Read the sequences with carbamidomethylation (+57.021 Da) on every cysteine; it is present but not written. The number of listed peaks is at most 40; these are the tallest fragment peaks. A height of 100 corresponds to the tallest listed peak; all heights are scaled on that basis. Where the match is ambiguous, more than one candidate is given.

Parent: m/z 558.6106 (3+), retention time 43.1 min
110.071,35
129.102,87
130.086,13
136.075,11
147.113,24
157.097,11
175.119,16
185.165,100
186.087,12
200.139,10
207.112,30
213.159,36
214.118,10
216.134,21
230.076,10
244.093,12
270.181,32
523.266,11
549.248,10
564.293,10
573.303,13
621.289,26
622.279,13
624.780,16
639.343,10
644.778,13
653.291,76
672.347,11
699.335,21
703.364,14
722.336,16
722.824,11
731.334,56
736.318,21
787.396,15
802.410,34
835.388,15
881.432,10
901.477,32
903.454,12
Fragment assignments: 175.119 is y1 | 622.279 is y4 | 736.318 is y5 | 835.388 is y6 | 624.780 is y12++ | 653.291 is y13++ | 731.334 is y15++ | 213.159 is b2 | 270.181 is b3 | 621.289 is y13-CH4SO++ | 644.778 is y13-NH3++ | 699.335 is y15-CH4SO++ | 722.824 is y15-NH3++ | 185.165 is a2 | 129.102 is internal GV-CO | 157.097 is internal GV | 186.087 is internal NA | 214.118 is internal VN | 110.071 is imm H | 136.075 is imm Y
Call: VIGVGGGGGNAVNHM(ox)YR
Est. probability: 99%
Modifications: oxidation on M15 | Molecular formula: C70H112N24O22S | Calculated monoisotopic mass: 1672.8104 Da | Precursor mass error: -0.2 ppm | Matched intensity: 66% | Bond coverage: 8 of 16 | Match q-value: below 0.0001 | Measured neutral mass: 1672.810 Da | Stretches of unproven order: V1-I2, G6-A11, H14-Y16

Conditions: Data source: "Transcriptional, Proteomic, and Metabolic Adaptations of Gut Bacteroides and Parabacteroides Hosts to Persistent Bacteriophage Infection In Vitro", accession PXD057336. The proteins underwent trypsin digestion. Instrument = Orbitrap Exploris 480; fragmentation = HCD.